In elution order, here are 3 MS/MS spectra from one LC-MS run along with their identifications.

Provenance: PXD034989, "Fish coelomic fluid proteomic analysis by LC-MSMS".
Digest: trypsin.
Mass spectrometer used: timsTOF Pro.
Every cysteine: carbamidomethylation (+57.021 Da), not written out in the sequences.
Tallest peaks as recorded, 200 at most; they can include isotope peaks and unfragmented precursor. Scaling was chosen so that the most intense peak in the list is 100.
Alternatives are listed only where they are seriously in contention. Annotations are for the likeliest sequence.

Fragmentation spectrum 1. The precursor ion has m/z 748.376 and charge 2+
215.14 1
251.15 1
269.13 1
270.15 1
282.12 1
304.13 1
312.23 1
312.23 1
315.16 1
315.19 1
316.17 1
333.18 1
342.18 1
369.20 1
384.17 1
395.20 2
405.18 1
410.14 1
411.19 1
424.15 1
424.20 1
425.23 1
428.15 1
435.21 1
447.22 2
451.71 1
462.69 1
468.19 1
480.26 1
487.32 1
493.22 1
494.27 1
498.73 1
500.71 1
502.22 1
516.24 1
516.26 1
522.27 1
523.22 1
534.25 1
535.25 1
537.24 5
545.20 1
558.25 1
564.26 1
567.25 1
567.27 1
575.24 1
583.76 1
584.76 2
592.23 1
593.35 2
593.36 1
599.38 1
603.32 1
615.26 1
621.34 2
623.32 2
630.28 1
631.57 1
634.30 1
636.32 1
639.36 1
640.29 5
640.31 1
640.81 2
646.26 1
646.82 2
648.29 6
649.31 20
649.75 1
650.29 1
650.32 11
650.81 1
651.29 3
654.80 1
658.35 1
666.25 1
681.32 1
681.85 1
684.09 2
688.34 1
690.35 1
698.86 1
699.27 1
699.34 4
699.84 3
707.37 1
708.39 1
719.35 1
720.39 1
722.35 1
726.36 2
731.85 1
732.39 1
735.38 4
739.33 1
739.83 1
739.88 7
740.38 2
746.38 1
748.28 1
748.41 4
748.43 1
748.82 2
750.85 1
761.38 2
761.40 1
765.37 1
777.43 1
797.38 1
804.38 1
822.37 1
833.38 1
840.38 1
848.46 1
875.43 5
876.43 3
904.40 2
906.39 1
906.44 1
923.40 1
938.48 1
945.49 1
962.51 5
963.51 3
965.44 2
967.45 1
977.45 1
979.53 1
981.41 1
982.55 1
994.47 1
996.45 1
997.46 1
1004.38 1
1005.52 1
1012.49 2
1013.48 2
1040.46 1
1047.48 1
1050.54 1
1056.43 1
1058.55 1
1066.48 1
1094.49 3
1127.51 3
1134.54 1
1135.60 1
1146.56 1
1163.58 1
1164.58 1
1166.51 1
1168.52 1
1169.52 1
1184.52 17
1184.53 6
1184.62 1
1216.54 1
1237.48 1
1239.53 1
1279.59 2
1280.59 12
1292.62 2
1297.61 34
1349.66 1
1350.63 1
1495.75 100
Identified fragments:
y(3) +EGK: 333.18
y(4) +N: 447.22
y(5) +S: 534.25
y(6) +N: 648.29
y(7) +L: 761.38
y(8) +N: 875.43
y(9) +H: 1012.49
y(10) +D: 1127.51
y(10)(2+): 564.26
y(11) +G: 1184.53
y(12) +L: 1297.61
y(12)(2+): 649.31
b(3) +VVL: 312.23
b(6) +GDH: 621.34
b(7) +N: 735.38
b(8) +L: 848.46
b(9) +N: 962.51
b(11) +SN: 1163.58
b(12) +E: 1292.62
b(12)(2+): 646.82
b(13) +G: 1349.66
y(3)-H2O: 315.16
y(5)-H2O: 516.24
y(6)-H2O: 630.28
y(9)-H2O: 994.47
y(11)-H2O: 1166.51
y(11)-H2O(2+): 583.76
y(12)-H2O: 1279.59
y(12)-NH3: 1280.59
y(12)-H2O(2+): 640.31
b(6)-H2O: 603.32
b(9)-NH3: 945.49
b(10)-H2O(2+): 516.26
b(11)-NH3: 1146.56
precursor-NH3(2+): 739.88
precursor: 1495.75
internal-GDHN: 424.15
y(5) 13C: 535.25
precursor-NH3(2+) 13C: 740.38
y(8) 13C: 876.43
b(9) 13C: 963.51
b(11) 13C: 1164.58
Top hit: VVLGDHNLNSNEGK
Match confidence: secure
Other contenders: none close
Elemental formula: C62H102N20O23; Monoisotopic mass: 1494.7427 Da; Bonds covered: 12 of 13; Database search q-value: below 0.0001; Precursor neutral mass: 1494.737 Da

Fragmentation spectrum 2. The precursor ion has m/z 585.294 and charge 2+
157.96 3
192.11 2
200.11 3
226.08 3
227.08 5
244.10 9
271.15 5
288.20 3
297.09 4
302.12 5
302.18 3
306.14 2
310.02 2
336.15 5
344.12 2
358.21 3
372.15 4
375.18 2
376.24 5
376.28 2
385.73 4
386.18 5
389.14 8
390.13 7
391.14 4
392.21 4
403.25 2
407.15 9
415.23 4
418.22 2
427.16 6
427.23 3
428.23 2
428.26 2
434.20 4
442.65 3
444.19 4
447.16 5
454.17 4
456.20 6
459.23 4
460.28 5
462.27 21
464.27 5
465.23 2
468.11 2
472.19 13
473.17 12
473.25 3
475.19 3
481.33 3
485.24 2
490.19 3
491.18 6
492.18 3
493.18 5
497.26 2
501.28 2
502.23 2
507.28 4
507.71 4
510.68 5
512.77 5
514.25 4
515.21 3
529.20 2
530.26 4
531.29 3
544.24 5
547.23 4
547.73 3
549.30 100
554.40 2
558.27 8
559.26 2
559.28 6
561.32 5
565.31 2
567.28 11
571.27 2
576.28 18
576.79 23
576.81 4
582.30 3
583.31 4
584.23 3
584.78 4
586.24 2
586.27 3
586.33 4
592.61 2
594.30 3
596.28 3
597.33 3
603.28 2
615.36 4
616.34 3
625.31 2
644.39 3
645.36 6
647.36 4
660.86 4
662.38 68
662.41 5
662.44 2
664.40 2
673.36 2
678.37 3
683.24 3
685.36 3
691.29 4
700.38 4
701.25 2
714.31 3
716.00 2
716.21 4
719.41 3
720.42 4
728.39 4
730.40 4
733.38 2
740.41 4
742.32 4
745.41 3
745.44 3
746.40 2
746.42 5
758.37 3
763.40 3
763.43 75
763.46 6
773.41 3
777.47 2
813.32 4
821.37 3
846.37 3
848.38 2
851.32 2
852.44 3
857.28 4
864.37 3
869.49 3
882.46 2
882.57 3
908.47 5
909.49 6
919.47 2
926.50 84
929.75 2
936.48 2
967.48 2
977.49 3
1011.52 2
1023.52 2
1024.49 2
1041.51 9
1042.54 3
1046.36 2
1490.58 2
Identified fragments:
y(2) +LR: 288.20
y(4) +SS: 462.27
y(5) +S: 549.30
y(6) +L: 662.38
y(7) +T: 763.43
y(8) +Y: 926.50
y(9) +D: 1041.51
b(2) +QD: 244.10
b(3) +Y: 407.15
y(3)-NH3: 358.21
y(5)-H2O: 531.29
y(6)-NH3: 645.36
y(7)-H2O: 745.41
y(7)-NH3: 746.40
y(8)-H2O: 908.47
y(9)-H2O: 1023.52
y(9)-NH3: 1024.49
b(2)-H2O: 226.08
b(3)-H2O: 389.14
b(3)-NH3: 390.13
b(4)-H2O: 490.19
b(4)-NH3: 491.18
b(5)-H2O: 603.28
b(6)-NH3: 691.29
b(8)-H2O: 864.37
precursor-H2O(2+): 576.28
precursor-NH3(2+): 576.79
internal-YTLS: 465.23
b(3)-NH3 13C: 391.14
Top hit: QDYTLSSSLR
Match confidence: secure
Other contenders: none close
Elemental formula: C49H80N14O19; Monoisotopic mass: 1168.5724 Da; Bonds covered: 7 of 9; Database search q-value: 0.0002; Precursor neutral mass: 1168.573 Da

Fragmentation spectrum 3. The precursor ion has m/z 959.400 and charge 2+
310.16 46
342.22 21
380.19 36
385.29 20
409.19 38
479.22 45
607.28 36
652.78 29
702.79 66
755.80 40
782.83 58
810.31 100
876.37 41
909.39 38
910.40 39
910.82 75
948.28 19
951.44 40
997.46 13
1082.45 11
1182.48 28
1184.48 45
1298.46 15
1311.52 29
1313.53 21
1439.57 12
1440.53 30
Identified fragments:
y(6): 810.31
y(7) +V: 909.39
y(10) +TGD: 1182.48
y(11) +E: 1311.52
y(12) +Q: 1439.57
y(13)(2+) +A: 755.80
b(6): 479.22
b(7) +Q: 607.28
y(14)-NH3(2+): 782.83
b(10)-H2O: 876.37
y(7) 13C: 910.40
Top hit: [-17.0265]-QGPAAAQETGDVCEDCVK
Match confidence: probable
Other contenders: none close
Elemental formula: C76H120N22O32S2; Monoisotopic mass: 1916.7880 Da; Bonds covered: 6 of 17; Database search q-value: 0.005; Source protein: Prosaposin (PSAP, A0A674EX10); Residues: 192-209; Precursor neutral mass: 1916.785 Da